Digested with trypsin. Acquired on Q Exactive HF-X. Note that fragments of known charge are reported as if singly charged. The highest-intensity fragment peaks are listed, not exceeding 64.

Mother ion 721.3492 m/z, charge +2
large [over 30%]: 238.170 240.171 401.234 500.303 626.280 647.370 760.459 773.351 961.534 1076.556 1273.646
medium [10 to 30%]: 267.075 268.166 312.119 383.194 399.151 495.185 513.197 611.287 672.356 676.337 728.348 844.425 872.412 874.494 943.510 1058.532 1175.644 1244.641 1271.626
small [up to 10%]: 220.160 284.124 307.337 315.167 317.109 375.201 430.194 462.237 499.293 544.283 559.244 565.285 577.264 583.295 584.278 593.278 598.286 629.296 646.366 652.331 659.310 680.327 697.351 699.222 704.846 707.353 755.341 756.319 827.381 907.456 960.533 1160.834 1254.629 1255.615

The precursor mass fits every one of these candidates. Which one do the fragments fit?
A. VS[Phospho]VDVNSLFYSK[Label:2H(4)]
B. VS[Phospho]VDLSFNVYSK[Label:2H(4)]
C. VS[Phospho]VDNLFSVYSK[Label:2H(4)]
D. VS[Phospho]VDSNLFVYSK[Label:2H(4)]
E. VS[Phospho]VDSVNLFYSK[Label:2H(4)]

D

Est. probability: 0.99
Peak labels:
  238.170 y(2)
  401.234 y(3)
  500.303 y(4)
  647.370 y(5)
  760.459 y(6)
  874.494 y(7)
  961.534 y(8)
  1076.556 y(9)
  1175.644 y(10)
  267.075 b(2)
  220.160 y(2)-H2O
  943.510 y(8)-H2O
  1244.641 y(11)-H3PO4
  268.166 b(3)-H3PO4
  383.194 b(4)-H3PO4
  584.278 b(6)-H3PO4
  697.351 b(7)-H3PO4
  844.425 b(8)-H3PO4
  672.356 prec-H3PO4 2+
  315.167 SNL internal
  317.109 DSN internal
  375.201 NLF internal
  430.194 DSNL internal
  462.237 SNLF internal